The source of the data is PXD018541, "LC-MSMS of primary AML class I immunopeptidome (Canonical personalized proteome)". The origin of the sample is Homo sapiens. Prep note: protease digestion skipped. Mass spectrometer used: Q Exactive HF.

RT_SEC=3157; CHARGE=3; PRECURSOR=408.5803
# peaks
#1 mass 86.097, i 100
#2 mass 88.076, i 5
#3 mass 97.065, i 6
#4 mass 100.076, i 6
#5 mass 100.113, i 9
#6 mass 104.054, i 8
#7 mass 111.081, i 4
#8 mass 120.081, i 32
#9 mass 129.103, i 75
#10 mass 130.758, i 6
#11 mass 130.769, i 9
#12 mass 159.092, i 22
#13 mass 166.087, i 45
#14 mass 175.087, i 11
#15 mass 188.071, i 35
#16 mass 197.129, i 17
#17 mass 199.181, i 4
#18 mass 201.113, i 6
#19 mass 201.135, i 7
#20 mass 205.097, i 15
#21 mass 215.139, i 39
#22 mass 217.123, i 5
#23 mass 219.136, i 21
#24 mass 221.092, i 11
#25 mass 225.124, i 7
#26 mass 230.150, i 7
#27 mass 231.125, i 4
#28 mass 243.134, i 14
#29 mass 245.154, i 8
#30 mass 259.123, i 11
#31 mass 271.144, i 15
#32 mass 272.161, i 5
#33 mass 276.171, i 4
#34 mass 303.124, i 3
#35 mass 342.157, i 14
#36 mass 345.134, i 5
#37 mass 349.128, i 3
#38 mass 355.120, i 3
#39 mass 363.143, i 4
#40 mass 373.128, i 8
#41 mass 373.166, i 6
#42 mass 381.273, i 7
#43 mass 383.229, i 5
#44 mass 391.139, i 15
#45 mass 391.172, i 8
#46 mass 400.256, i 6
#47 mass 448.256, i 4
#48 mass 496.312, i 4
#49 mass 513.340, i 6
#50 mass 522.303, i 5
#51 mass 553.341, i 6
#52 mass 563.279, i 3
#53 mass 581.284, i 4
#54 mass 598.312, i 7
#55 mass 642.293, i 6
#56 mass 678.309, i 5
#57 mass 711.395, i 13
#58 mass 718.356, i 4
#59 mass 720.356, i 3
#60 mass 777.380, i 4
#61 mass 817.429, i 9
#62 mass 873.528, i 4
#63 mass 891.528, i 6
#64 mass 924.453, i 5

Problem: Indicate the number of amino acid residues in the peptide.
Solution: 10 residues.

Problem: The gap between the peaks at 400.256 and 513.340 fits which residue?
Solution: The spacing of 113.084 matches leucine or isoleucine (L/I), whose residue mass is 113.084.

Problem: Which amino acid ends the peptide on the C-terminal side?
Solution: Tryptophan, W.

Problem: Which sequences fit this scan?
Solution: KSALIIQKHW
Confidence: firm, 99%

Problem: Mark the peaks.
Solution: 205.097 y1, 342.157 y2, 598.312 y4, 711.395 y5, 400.256 b4, 513.340 b5, 581.284 y4-17, 383.229 b4-17, 496.312 b5-17, 272.161 internal SAL, 86.097 immonium L/I, 159.092 immonium W